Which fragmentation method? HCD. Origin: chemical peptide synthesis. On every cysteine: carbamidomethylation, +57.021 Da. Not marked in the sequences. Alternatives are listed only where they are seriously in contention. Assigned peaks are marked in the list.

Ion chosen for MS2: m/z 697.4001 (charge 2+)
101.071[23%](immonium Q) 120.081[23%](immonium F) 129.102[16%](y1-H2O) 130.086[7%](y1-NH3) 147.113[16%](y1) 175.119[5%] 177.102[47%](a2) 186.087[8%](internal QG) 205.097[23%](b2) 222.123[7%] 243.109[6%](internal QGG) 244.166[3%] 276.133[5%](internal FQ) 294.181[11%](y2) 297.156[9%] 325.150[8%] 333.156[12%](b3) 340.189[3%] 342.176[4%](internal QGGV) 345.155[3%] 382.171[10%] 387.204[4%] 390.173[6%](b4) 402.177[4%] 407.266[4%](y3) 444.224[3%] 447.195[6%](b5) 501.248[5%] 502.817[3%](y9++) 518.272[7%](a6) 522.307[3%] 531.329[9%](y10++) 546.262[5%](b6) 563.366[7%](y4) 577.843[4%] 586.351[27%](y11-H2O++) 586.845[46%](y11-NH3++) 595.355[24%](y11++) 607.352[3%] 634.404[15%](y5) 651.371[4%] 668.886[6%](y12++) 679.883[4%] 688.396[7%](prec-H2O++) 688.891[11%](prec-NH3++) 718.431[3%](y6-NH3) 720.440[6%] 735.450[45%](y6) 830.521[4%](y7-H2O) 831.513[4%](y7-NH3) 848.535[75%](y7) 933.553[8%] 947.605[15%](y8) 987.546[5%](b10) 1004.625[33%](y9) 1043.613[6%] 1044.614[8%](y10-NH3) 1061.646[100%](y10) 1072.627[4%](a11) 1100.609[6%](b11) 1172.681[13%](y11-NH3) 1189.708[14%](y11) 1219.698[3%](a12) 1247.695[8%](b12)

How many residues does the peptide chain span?
13 residues in total.

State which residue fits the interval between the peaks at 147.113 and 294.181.
Delta = 147.068; match: phenylalanine (F) (residue mass 147.068).

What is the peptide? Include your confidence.
- GFQGGVLTARLFK 99%

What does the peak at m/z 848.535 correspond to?
m/z 848.535 = y7; the last 7 residues (LTARLFK), charge 1+.

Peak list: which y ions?
y1, y2, y3, y4, y5, y6, y7, y8, y9, y10, y11 and y12.

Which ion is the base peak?
m/z: 1061.646 | Ion: y10 | Description: the last 10 residues (GGVLTARLFK), charge 1+

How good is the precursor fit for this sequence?
theoretical_mz=697.4012; error=-1.5 ppm.